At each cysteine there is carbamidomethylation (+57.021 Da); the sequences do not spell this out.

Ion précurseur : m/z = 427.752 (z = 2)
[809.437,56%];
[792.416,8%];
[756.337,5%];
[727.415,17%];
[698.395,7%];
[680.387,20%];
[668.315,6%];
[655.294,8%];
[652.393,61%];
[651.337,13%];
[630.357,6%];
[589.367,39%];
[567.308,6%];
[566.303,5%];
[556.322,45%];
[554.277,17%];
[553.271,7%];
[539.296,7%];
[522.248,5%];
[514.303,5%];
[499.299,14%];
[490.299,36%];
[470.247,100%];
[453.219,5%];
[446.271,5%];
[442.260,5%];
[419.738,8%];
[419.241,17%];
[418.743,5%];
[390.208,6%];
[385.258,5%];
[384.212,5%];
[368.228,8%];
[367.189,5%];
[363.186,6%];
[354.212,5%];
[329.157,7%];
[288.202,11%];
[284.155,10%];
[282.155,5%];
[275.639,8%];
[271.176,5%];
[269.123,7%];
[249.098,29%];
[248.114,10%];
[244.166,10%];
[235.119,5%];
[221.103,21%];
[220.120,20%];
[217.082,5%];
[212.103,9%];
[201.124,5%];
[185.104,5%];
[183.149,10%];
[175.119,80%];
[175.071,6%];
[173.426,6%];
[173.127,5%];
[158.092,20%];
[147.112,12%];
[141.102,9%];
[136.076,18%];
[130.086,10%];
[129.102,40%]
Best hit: RQQGPLR - 0.80
Neutral mass: 853.489 Da
Peaks accounted for: y1-NH3+ at 158.092 | y1+ at 175.119 | y2-NH3+ at 271.176 | b5-NH3++ at 275.639 | b5++ at 284.155 | y2+ at 288.202 | y3-NH3+ at 368.228 | y3+ at 385.258 | precursor-H2O++ at 418.743 | precursor-NH3++ at 419.241 | b4-NH3+ at 453.219 | b4+ at 470.247 | b5+ at 567.308 | a6+ at 652.393 | b6+ at 680.387 | y6+ at 698.395

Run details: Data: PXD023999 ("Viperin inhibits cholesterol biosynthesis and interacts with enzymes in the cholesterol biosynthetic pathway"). The specimen is from Homo sapiens. Sample conditions: strain: HEK293T; material: cells; genotype: 3x-FLAG-viperin overexpression; treatment: anti-FLAG pull-down; extract: anti-FLAG immunoprecipitation. Digestion was done with trypsin. Mass spectrometer: Orbitrap Fusion. Fragmentation method: HCD.